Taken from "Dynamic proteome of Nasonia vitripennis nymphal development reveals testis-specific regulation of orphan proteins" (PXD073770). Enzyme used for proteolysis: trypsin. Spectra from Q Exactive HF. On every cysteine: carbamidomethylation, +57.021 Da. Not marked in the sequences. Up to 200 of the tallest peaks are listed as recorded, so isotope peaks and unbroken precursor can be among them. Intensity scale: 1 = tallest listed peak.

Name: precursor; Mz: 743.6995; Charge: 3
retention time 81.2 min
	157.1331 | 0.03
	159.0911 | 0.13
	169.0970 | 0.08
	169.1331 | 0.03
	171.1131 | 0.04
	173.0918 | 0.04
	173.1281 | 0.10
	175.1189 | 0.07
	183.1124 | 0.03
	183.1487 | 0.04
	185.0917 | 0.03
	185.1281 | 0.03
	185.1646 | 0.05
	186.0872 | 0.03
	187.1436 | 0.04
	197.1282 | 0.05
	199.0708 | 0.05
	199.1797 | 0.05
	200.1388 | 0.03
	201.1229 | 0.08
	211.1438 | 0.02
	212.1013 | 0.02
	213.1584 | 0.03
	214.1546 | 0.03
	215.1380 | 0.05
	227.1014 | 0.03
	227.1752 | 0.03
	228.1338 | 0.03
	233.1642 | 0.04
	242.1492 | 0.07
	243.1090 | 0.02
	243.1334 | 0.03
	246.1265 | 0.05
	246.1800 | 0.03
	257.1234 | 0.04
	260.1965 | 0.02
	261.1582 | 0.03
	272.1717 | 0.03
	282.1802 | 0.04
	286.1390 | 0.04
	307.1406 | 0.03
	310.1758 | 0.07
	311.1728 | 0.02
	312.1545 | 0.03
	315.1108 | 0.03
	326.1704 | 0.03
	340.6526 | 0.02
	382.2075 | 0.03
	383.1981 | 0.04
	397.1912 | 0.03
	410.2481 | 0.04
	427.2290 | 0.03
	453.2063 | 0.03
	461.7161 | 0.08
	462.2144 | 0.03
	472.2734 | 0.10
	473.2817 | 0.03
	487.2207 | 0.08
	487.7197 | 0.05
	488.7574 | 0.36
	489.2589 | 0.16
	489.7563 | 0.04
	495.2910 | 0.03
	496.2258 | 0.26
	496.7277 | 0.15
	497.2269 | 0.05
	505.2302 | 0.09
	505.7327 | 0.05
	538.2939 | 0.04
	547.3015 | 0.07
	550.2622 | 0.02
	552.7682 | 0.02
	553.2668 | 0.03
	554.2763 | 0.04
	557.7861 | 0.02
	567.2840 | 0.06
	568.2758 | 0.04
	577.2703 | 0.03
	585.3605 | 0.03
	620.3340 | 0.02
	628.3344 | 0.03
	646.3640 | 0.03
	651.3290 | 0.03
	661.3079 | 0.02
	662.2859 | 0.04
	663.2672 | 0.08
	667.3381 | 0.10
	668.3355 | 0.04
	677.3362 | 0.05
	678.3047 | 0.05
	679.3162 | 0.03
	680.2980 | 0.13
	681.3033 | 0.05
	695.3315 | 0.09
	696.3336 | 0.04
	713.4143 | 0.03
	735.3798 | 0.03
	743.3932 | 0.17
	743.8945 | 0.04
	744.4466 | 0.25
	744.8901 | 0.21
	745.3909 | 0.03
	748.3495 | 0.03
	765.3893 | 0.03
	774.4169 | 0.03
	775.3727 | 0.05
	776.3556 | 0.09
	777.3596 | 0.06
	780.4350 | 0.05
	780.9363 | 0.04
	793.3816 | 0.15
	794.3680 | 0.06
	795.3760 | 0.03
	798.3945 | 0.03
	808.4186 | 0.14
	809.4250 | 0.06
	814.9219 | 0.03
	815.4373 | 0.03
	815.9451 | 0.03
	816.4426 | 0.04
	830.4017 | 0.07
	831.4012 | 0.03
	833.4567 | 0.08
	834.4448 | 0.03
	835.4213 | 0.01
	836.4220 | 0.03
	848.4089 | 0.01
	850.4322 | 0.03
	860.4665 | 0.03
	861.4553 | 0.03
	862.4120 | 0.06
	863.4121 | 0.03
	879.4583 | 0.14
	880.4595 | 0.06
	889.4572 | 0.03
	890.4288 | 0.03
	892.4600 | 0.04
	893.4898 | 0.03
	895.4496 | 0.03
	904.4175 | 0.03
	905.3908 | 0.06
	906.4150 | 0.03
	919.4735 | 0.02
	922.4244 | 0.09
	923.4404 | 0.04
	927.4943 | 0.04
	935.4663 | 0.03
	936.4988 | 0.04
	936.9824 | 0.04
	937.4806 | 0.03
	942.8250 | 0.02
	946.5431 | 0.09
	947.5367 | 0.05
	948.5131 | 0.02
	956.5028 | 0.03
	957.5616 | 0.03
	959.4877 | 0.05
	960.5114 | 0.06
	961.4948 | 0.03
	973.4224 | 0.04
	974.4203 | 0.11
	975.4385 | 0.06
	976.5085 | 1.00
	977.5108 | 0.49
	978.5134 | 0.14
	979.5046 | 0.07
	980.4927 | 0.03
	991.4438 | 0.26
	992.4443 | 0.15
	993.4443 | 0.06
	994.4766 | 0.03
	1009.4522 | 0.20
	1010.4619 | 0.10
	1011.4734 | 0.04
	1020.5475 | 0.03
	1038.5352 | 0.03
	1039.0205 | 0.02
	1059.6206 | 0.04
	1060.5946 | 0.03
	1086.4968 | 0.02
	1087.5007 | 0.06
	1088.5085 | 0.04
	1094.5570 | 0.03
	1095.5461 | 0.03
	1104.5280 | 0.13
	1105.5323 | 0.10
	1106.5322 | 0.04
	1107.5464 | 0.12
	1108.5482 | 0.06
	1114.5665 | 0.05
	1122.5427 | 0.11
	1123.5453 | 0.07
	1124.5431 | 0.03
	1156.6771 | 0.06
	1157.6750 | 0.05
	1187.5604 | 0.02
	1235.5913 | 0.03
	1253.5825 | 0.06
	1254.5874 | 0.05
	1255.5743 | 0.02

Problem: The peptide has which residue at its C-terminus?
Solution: It is lysine (K).

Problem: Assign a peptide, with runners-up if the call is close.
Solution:
1) QADHDLIESLMPAIQQEYK: near certain

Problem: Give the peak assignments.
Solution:
int AI-28	157.1331
int PA	169.0970
int SL-28	173.1281
int SL-18	183.1124
int AI	185.1281
int LI-28	199.1797
int SL	201.1229
int IQ-28	214.1546
int IE-28	215.1380
int LI	227.1752
int IQ	242.1492
int IE	243.1334
int QQ	257.1234
int PAI	282.1802
y_2	310.1758
b_6^2+	340.6526
b_7^2+	397.1912
b_8-17^2+	453.2063
b_8^2+	461.7161
b_8^2+ 13C	462.2144
y_8^2+	488.7574
y_8^2+ 13C	489.2589
y_8^2+ 13C2	489.7563
b_9-18^2+	496.2258
b_9-18^2+ 13C	496.7277
b_9-18^2+ 13C2	497.2269
b_9^2+	505.2302
b_9^2+ 13C	505.7327
int PAIQQ	538.2939
b_10-18^2+	552.7682
y_9^2+	554.2763
b_6-18	662.2859
b_6-17	663.2672
int PAIQQE	667.3381
int PAIQQE 13C	668.3355
y_17^3+	677.3362
y_5-17	678.3047
b_6	680.2980
b_6 13C	681.3033
y_5	695.3315
y_5 13C	696.3336
a_7	765.3893
b_7-18	775.3727
b_7-17	776.3556
b_7-17 13C	777.3596
b_7	793.3816
y_6	808.4186
y_6 13C	809.4250
y_7	879.4583
y_7 13C	880.4595
y_15^2+	889.4572
b_8-18	904.4175
b_8-17	905.3908
b_8	922.4244
y_8-17	959.4877
y_8	976.5085
y_8 13C	977.5108
y_8 13C2	978.5134
b_9-18	991.4438
b_9-18 13C	992.4443
b_9-18 13C2	993.4443
b_9	1009.4522
b_9 13C	1010.4619
b_9 13C2	1011.4734
b_10-18	1104.5280
b_10-18 13C	1105.5323
b_10-18 13C2	1106.5322
y_9	1107.5464
y_9 13C	1108.5482
b_10	1122.5427
b_10 13C	1123.5453
b_10 13C2	1124.5431
b_11	1253.5825
b_11 13C	1254.5874